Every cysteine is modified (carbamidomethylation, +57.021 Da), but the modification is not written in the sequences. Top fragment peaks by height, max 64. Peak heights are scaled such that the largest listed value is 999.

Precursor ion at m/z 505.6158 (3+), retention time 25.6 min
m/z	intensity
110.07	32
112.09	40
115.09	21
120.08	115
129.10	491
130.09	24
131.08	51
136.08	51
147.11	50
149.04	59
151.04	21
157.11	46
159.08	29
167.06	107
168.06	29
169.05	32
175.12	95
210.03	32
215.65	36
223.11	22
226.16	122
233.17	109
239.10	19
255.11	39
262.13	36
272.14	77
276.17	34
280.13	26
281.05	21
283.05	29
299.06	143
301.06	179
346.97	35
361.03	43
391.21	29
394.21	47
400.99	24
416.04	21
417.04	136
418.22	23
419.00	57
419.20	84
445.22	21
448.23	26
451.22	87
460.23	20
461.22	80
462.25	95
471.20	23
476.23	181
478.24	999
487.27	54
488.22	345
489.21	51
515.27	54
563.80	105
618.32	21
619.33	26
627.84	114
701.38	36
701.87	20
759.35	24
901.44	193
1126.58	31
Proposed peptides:
1. LFKPKPGENTVER (99%)
Intensity explained: 20%
Bonds covered: 7 of 12
Protein match: Heat shock protein 70 (Hsp, D7FKB7)
Location: 195-207
Taxon: Ectocarpus siliculosus
Measured neutral mass: 1513.826 Da
Peptide ends: one end was not made by the enzyme
Residues whose order the peaks leave open: P6-E8, N9-E12
Identified fragments:
ion	m/z
y8	901.44
immonium F	120.08
y11++	627.84
a2	233.17
y10++	563.80
y1	175.12
y8++	451.22
y9++	515.27
y1-H2O	157.11
immonium R-NH3	112.09
y12++	701.38
y10	1126.58
y11-NH3++	619.33
y5	618.32

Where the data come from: The sample under study is from Ectocarpus siliculosus. Conditions of this sample: strain: Ec32; material: histones from isolated nuclei; extract: acid-extracted histones, SDS-PAGE gel band, protease digest. The peptides come from proteins digested with trypsin. Instrument: Q Exactive HF-X (fragmentation by HCD).